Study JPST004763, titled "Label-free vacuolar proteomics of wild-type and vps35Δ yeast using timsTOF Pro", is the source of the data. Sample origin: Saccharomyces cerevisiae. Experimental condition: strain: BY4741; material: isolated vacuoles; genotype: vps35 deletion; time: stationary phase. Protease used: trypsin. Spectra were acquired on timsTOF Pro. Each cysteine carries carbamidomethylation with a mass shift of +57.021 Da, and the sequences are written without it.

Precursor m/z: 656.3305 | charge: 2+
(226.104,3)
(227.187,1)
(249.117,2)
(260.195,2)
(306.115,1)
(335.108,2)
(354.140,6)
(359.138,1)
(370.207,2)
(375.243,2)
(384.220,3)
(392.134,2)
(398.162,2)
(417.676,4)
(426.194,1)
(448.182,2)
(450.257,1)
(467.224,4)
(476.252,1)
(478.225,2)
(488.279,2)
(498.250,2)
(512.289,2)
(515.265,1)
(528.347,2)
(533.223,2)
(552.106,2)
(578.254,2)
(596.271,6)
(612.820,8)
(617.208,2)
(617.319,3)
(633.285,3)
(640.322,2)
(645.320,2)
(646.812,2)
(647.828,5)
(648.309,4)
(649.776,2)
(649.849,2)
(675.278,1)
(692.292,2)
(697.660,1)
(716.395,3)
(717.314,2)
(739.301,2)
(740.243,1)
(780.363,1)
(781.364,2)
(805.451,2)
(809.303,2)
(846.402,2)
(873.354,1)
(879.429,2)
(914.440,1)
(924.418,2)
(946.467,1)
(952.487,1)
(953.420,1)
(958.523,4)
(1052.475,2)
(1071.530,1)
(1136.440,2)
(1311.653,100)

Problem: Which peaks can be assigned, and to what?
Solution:
260.195: y2+ +LK
488.279: y4+ +NN
617.319: y5+ +E
716.395: y6+ +V
958.523: y8+ +LE
612.820: y10++ +HE
354.140: b3+ +SHE
467.224: b4+ +L
596.271: b5+ +E
1052.475: b9+
578.254: b5-H2O+
647.828: parent-NH3++
1311.653: parent+

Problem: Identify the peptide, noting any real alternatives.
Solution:
1) SHELEVENNLK (0.99)

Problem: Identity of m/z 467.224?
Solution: Peak m/z 467.224 -> b4+: the first 4 residues (SHEL), charge 1+.